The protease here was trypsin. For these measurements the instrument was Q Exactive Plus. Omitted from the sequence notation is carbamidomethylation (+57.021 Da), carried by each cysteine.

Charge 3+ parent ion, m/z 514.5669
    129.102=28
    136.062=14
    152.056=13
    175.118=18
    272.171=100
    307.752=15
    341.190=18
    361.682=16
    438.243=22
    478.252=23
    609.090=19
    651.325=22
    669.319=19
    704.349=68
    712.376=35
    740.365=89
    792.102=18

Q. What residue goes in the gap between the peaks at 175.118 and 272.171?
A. With a residue mass of 97.053, proline (P) matches the gap of 97.053.

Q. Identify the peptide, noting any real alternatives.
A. SPRPGSSAPEHS(+79.97)PR
Estimated confidence: confident, 99%

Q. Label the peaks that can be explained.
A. 175.118 y1; 272.171 y2; 341.190 b3; 361.682 b8-H2O²⁺; 438.243 b4; 478.252 y4-H3PO4; 651.325 b7-H2O; 669.319 b7; 704.349 y6-H3PO4; 740.365 b8